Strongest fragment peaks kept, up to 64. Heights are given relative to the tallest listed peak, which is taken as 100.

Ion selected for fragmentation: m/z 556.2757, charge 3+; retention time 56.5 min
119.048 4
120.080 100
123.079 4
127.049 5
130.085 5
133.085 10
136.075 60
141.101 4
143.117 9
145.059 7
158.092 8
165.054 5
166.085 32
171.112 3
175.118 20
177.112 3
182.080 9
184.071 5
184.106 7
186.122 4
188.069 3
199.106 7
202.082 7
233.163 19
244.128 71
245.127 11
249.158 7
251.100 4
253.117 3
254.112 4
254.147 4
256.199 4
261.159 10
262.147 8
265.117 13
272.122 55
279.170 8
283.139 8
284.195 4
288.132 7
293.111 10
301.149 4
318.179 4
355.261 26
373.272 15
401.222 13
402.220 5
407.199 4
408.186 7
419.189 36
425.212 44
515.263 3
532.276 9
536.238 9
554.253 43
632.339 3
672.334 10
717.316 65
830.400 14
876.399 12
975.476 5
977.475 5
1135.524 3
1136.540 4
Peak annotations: {"y(1) +R": 175.118, "y(2) +S": 262.147, "y(3) +Y": 425.212, "y(4) +E": 554.253, "y(5) +Y": 717.316, "y(6) +L": 830.400, "y(7) +F": 977.475, "b(2) +[Carbamidomethyl]-DV": 272.122, "b(3) +F": 419.189, "b(4) +L": 532.276, "y(1)-NH3": 158.092, "y(3)-H2O": 407.199, "y(3)-NH3": 408.186, "y(4)-H2O": 536.238, "b(2)-H2O": 254.112, "b(6)-H2O": 672.334, "a(1)": 145.059, "a(2)": 244.128, "internal-LG-CO": 143.117, "internal-LG": 171.112, "internal-FL-CO": 233.163, "internal-YS": 251.100, "internal-FL": 261.159, "internal-YE-CO": 265.117, "internal-YE": 293.111, "internal-FLG": 318.179, "Imm-F": 120.080, "Imm-Y": 136.075}
Interpretation: [Carbamidomethyl]-DVFLGTFLYEYSR, probability 0.70

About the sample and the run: The proteins had been digested by trypsin. How were the ions fragmented? By HCD.